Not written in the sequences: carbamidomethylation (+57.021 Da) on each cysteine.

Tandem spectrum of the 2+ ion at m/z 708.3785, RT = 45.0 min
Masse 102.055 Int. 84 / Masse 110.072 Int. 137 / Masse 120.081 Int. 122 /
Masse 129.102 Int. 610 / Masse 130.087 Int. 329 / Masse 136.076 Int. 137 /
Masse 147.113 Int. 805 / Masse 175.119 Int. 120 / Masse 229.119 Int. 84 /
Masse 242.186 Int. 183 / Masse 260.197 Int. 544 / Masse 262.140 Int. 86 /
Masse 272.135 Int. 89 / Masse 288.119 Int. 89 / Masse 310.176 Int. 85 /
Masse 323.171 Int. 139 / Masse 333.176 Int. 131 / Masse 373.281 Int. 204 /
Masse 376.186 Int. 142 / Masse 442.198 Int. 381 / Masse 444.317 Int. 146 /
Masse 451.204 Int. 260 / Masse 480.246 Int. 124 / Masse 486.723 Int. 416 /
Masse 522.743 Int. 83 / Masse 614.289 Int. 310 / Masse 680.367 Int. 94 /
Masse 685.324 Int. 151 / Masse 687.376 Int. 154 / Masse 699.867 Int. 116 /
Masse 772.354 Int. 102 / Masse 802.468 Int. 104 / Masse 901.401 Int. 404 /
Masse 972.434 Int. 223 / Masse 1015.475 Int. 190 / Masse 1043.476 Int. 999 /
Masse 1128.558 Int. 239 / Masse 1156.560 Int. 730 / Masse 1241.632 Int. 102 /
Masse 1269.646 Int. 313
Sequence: RDVAGDASEAALLK
Reliability: confident, 99%
Modifications: none
Chemical formula: C59H102N18O22
Calculated monoisotopic mass: 1414.7416 Da
Precursor mass error: +0.6 ppm
Backbone bonds with an ion: 9 of 13
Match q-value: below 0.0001
Source protein: Sodium/potassium-transporting ATPase subunit alpha (A0A0H4U807)
Position in protein: 447-460
Organism: Dicentrarchus labrax
Stretches of unproven order: R1-D2, V3-D6
Fragment assignments: [(147.113, "y1+"), (260.197, "y2+"), (373.281, "y3+"), (444.317, "y4+"), (802.468, "y8+"), (272.135, "b2+"), (614.289, "b6+"), (685.324, "b7+"), (772.354, "b8+"), (901.401, "b9+"), (451.204, "b9++"), (972.434, "b10+"), (486.723, "b10++"), (1043.476, "b11+"), (1156.560, "b12+"), (1269.646, "b13+"), (129.102, "y1-H2O+"), (130.087, "y1-NH3+"), (242.186, "y2-H2O+"), (1241.632, "y13-H2O+"), (442.198, "b9-H2O++"), (1015.475, "a11+"), (1128.558, "a12+"), (699.867, "prec-NH3++"), (288.119, "internal ASE"), (102.055, "immonium E")]

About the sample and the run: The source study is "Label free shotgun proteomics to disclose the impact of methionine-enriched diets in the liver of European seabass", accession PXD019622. Organism of origin: Dicentrarchus labrax. Recorded for this sample: material: liver; time: 85 days of feeding. The digesting enzyme was trypsin. The instrument in this experiment was Q Exactive.